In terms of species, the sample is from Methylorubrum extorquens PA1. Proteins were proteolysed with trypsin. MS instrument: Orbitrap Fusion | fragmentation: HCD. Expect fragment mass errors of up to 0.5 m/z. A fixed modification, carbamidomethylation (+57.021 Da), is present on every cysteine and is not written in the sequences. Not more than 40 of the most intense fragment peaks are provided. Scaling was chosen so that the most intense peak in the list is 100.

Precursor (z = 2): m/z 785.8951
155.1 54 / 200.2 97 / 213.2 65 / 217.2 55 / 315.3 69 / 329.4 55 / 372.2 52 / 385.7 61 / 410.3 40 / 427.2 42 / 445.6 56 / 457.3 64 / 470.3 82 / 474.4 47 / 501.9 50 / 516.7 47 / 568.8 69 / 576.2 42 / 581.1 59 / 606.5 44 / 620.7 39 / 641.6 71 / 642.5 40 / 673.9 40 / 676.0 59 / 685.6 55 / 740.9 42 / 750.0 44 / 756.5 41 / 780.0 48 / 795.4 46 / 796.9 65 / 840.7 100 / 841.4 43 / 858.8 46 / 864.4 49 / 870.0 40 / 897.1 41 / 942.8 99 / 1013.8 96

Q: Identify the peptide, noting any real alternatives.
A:
1) GAAQVMAWDLAQGPR, confident

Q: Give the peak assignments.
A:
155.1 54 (none) / 200.2 97 (b3) / 213.2 65 (none) / 217.2 55 (none) / 315.3 69 (none) / 329.4 55 (y3) / 372.2 52 (none) / 385.7 61 (none) / 410.3 40 (none) / 427.2 42 (b5) / 445.6 56 (none) / 457.3 64 (y4) / 470.3 82 (none) / 474.4 47 (none) / 501.9 50 (none) / 516.7 47 (none) / 568.8 69 (none) / 576.2 42 (none) / 581.1 59 (none) / 606.5 44 (none) / 620.7 39 (none) / 641.6 71 (y6) / 642.5 40 (none) / 673.9 40 (none) / 676.0 59 (none) / 685.6 55 (none) / 740.9 42 (none) / 750.0 44 (none) / 756.5 41 (y7) / 780.0 48 (none) / 795.4 46 (none) / 796.9 65 (none) / 840.7 100 (none) / 841.4 43 (none) / 858.8 46 (none) / 864.4 49 (none) / 870.0 40 (none) / 897.1 41 (none) / 942.8 99 (y8) / 1013.8 96 (y9)

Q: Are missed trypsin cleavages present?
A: Count: 0.

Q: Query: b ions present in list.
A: b3 and b5.

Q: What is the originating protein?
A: DUF2252 domain-containing protein (KEC54_06450, A0AAX3WKI8), residues 107 to 121 (other genes whose proteins hold it: 2).

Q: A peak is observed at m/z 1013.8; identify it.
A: You are looking at y9 at m/z 1013.8, which corresponds to the last 9 residues (AWDLAQGPR), charge 1+.